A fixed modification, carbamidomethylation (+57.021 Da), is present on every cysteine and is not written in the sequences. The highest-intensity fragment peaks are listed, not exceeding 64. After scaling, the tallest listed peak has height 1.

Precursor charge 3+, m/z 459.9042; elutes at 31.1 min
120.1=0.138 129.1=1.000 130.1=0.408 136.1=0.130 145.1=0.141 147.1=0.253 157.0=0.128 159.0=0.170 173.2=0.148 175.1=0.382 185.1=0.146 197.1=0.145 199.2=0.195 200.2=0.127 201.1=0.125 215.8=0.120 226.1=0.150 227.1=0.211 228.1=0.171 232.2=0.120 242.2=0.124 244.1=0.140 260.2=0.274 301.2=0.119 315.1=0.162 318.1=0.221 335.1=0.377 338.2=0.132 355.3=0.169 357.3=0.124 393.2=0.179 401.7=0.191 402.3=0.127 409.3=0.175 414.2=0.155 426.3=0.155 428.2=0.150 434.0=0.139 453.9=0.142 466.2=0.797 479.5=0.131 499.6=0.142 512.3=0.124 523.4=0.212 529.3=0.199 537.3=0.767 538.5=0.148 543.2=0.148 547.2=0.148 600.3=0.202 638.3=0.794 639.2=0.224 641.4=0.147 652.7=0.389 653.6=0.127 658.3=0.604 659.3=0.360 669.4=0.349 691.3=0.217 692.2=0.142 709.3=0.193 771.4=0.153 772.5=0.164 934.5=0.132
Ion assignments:
175.1,y_1
242.2,b_2
318.1,y_2-NH3
335.1,y_2
338.2,b_3-NH3
355.3,b_3 or y_6²⁺
409.3,b_4-NH3
426.3,b_4
453.9,p-H2O³⁺
466.2,y_3
512.3,y_9²⁺
523.4,b_5-NH3
537.3,y_4
638.3,y_5
639.2,y_5+i
669.4,b_6
709.3,y_6
Peptide call: KILANEATAMCR
Confidence in the match: 0.99
Mods: only the fixed ones
Monoisotopic mass: 1376.6904 Da
Precursor error: +0.2 ppm
Matched intensity: 36%
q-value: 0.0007
Neutral mass: 1376.691 Da
Order not shown by the fragments: K1-I2, N5-E6

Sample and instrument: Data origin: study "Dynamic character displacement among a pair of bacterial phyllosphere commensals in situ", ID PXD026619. Organisms in this study: Rhizobium sp. Leaf68 and Sphingomonas sp. Leaf257. Proteins were digested with trypsin. The measurements used Orbitrap Fusion as the mass spectrometer and HCD for fragmentation. Fragment masses are of low resolution, good to about 0.5 m/z.